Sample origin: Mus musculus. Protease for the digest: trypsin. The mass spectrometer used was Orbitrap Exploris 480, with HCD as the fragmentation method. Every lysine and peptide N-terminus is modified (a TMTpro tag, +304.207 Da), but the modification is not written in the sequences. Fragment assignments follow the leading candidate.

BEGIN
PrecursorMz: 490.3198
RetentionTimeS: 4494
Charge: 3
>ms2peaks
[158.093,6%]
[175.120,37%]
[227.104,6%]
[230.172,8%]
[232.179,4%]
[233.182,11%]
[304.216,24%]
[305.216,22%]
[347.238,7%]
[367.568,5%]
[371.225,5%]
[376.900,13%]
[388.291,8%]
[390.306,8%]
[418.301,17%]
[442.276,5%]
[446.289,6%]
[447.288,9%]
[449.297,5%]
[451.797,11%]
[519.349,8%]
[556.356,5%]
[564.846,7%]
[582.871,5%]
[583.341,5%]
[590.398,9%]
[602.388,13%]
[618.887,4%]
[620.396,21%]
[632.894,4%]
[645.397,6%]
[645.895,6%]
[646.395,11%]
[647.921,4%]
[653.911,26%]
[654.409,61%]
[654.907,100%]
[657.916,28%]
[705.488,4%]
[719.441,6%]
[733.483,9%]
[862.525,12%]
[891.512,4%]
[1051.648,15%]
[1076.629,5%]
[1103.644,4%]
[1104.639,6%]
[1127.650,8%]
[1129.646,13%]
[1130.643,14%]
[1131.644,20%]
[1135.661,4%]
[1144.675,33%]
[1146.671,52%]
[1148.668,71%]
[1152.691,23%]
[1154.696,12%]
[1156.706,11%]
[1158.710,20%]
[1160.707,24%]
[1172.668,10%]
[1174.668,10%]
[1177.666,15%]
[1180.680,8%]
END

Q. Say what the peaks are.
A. 158.093 is y1-NH3, 175.120 is y1, 304.216 is y2++, 305.216 is tag ion, 390.306 is a1, 418.301 is b1, 519.349 is b2, 590.398 is y2-NH3, 602.388 is b3-H2O, 620.396 is b3, 647.921 is b6++, 705.488 is a4, 719.441 is y3-NH3, 733.483 is b4, 862.525 is b5, 1051.648 is y6

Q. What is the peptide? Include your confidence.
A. ITTLEKR
Confidence: 0.90
Lower-ranked matches: LTTIEKR - 0.10
Leucine and isoleucine cannot be told apart here.

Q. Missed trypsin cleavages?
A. missed=1; after K6.

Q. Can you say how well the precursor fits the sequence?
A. Against the calculated m/z of 490.3163, the error is +7.2 ppm.

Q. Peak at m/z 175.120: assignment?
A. The peak at m/z 175.120 comes from y1, that is, the last residue (R), charge 1+.

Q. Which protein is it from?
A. Liprin-alpha-3 (Ppfia3, P60469), residues 305 to 311; the same sequence is also encoded elsewhere (other genes: 4).